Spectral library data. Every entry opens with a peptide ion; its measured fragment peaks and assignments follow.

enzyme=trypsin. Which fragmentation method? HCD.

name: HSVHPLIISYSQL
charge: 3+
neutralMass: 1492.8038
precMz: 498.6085
peak_list:
  - {mz: 95.660, intensity: 4.3}
  - {mz: 105.065, intensity: 4.7}
  - {mz: 110.071, intensity: 14.1, label: "immonium H"}
  - {mz: 120.080, intensity: 11.9}
  - {mz: 129.102, intensity: 24.2}
  - {mz: 130.086, intensity: 7.2}
  - {mz: 132.101, intensity: 21.1, label: "y1"}
  - {mz: 136.075, intensity: 58.9, label: "immonium Y"}
  - {mz: 147.112, intensity: 15.1}
  - {mz: 159.091, intensity: 10.9}
  - {mz: 175.118, intensity: 10.8}
  - {mz: 178.250, intensity: 20.7}
  - {mz: 178.266, intensity: 11.6}
  - {mz: 183.113, intensity: 9.6, label: "internal IS-H2O"}
  - {mz: 187.144, intensity: 19.1}
  - {mz: 197.129, intensity: 10.6}
  - {mz: 198.417, intensity: 8.1}
  - {mz: 199.182, intensity: 9.2}
  - {mz: 201.122, intensity: 11.3, label: "internal IS"}
  - {mz: 205.140, intensity: 7.7}
  - {mz: 215.137, intensity: 14.1}
  - {mz: 216.099, intensity: 9.8, label: "internal SQ"}
  - {mz: 226.885, intensity: 7.3}
  - {mz: 228.135, intensity: 8.5}
  - {mz: 235.144, intensity: 12.8}
  - {mz: 240.135, intensity: 8.4}
  - {mz: 242.150, intensity: 22.3, label: "y2-H2O"}
  - {mz: 243.134, intensity: 21.9, label: "y2-NH3"}
  - {mz: 251.101, intensity: 8.6, label: "internal SY"}
  - {mz: 312.153, intensity: 10.3}
  - {mz: 320.123, intensity: 14.0}
  - {mz: 322.188, intensity: 37.4}
  - {mz: 330.166, intensity: 12.9, label: "y3-NH3"}
  - {mz: 336.185, intensity: 47.4, label: "b6++"}
  - {mz: 352.371, intensity: 9.1}
  - {mz: 378.730, intensity: 17.4}
  - {mz: 392.726, intensity: 80.8, label: "b7++"}
  - {mz: 435.267, intensity: 11.5}
  - {mz: 449.269, intensity: 28.9, label: "b8++"}
  - {mz: 461.226, intensity: 30.1, label: "b4"}
  - {mz: 475.286, intensity: 11.5}
  - {mz: 480.312, intensity: 13.9}
  - {mz: 480.744, intensity: 13.4}
  - {mz: 483.780, intensity: 100.0, label: "b9-H2O++"}
  - {mz: 486.924, intensity: 12.7}
  - {mz: 492.785, intensity: 27.0, label: "b9++"}
  - {mz: 513.235, intensity: 12.2}
  - {mz: 543.262, intensity: 11.4}
  - {mz: 546.292, intensity: 15.1}
  - {mz: 565.315, intensity: 11.6, label: "b10-H2O++"}
  - {mz: 608.829, intensity: 10.5, label: "b11-H2O++"}
  - {mz: 609.322, intensity: 26.7}
  - {mz: 645.361, intensity: 13.5}
  - {mz: 671.371, intensity: 10.5}
  - {mz: 780.440, intensity: 32.8}
  - {mz: 784.446, intensity: 25.9, label: "b7"}
  - {mz: 817.249, intensity: 8.6}
  - {mz: 897.531, intensity: 9.7, label: "b8"}
  - {mz: 966.547, intensity: 13.6, label: "b9-H2O"}
  - {mz: 984.567, intensity: 9.3, label: "b9"}
Conf.: 0.99

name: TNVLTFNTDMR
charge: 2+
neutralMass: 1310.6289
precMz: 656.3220
peak_list:
  - {mz: 99.046, intensity: 3.8}
  - {mz: 110.068, intensity: 5.0}
  - {mz: 120.079, intensity: 8.5, label: "immonium F"}
  - {mz: 133.805, intensity: 5.6}
  - {mz: 136.074, intensity: 16.6}
  - {mz: 147.112, intensity: 7.3}
  - {mz: 175.120, intensity: 11.6, label: "y1"}
  - {mz: 178.248, intensity: 22.9}
  - {mz: 186.124, intensity: 7.0}
  - {mz: 199.179, intensity: 6.6}
  - {mz: 201.122, intensity: 6.1}
  - {mz: 216.096, intensity: 100.0, label: "b2"}
  - {mz: 230.113, intensity: 13.6}
  - {mz: 270.146, intensity: 8.3}
  - {mz: 298.144, intensity: 8.4, label: "b3-NH3"}
  - {mz: 306.157, intensity: 21.8, label: "y2"}
  - {mz: 315.166, intensity: 43.6, label: "b3"}
  - {mz: 543.247, intensity: 9.4}
  - {mz: 636.269, intensity: 12.8, label: "y5"}
  - {mz: 639.290, intensity: 10.8}
  - {mz: 733.364, intensity: 13.4}
  - {mz: 783.350, intensity: 31.4, label: "y6"}
  - {mz: 883.446, intensity: 7.9}
  - {mz: 884.392, intensity: 84.7, label: "y7"}
  - {mz: 997.474, intensity: 77.7, label: "y8"}
  - {mz: 1081.579, intensity: 21.7}
  - {mz: 1096.540, intensity: 28.5, label: "y9"}
  - {mz: 1097.517, intensity: 13.1}
Conf.: 0.99